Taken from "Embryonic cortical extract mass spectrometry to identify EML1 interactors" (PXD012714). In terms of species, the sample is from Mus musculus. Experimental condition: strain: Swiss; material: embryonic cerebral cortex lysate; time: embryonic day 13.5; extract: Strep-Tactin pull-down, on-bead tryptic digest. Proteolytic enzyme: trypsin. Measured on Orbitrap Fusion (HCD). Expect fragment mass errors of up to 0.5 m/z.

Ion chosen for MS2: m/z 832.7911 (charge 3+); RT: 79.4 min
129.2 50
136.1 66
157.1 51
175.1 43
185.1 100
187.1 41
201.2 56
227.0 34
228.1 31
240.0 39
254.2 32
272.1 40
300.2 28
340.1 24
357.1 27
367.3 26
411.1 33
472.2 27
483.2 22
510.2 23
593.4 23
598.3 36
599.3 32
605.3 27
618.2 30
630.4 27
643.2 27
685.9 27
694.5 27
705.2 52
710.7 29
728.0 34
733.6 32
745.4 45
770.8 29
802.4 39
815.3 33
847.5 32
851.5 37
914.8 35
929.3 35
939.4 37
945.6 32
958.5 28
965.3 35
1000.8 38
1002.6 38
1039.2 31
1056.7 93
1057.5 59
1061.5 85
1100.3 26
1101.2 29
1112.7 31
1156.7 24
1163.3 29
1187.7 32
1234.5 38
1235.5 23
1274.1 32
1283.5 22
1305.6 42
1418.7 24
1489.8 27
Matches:
* RHITVRLDWGNEHLGLDLVPR, 0.90
Chemical formula: C111H178N36O30; Share of listed intensity explained: 19%; Bond coverage: 7 of 20; Source protein: Dedicator of cytokinesis protein 3 (Dock3, Q8CIQ7); Organism: Mus musculus; Neutral mass: 2495.351 Da
Peaks accounted for:
m/z 175.1: y1
m/z 272.1: y2
m/z 300.2: y5(2+)
m/z 357.1: y6(2+)
m/z 510.2: y9(2+)
m/z 945.6: y16(2+)
m/z 1234.5: b10
m/z 618.2: b10(2+)
m/z 157.1: y1-H2O
m/z 254.2: y2-H2O
m/z 694.5: y6-H2O
m/z 129.2: a1
m/z 1235.5: b10 iso1